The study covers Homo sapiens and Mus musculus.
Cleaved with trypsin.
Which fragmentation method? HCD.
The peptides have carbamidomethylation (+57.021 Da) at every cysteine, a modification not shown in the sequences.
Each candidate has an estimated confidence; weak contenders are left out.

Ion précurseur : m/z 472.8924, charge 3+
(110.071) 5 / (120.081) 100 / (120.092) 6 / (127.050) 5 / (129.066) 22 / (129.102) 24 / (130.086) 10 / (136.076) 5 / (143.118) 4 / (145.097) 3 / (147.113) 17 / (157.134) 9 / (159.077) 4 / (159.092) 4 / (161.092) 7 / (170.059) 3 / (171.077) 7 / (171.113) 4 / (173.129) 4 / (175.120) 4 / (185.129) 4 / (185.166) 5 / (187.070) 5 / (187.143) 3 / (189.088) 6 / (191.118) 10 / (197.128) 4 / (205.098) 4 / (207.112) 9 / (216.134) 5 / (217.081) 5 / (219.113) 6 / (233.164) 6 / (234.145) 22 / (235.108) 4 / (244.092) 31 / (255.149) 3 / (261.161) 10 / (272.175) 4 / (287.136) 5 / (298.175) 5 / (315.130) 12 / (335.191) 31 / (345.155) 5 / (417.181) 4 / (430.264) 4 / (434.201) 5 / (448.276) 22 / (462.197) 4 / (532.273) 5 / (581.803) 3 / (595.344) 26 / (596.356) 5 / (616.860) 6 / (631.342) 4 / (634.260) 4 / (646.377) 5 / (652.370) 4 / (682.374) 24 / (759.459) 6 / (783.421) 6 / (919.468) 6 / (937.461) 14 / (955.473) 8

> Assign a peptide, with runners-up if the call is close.
AGDAFGDTSFLTSK [99%]

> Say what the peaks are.
ion	m/z
imm. F	120.081
b2	129.066
y1-H2O	129.102
y1-NH3	130.086
y1	147.113
int. DA-CO	159.077
y3-H2O 2+	159.092
int. TS-CO	161.092
int. TS-H2O	171.077
int. DA	187.070
int. TS	189.088
int. AF-CO	191.118
int. FG	205.098
int. SF-CO	207.112
y2-H2O	216.134
int. DT	217.081
int. AF	219.113
int. FL-CO	233.164
y2	234.145
int. SF	235.108
b3	244.092
int. FL	261.161
a4	287.136
y5 2+	298.175
b4	315.130
y3	335.191
y4-H2O	430.264
a5	434.201
y4	448.276
b5	462.197
y5	595.344
y6	682.374
y7	783.421
y9-H2O	937.461
y9	955.473

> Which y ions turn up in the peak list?
y1, y2, y3, y4, y5, y6, y7 and y9.

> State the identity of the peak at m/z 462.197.
The ion at m/z 462.197 is b5, corresponding to the first 5 residues (AGDAF), charge 1+.

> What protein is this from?
Cdc42 effector protein 4 (Cdc42ep4, Q9JM96, Mus musculus), residues 43 to 56.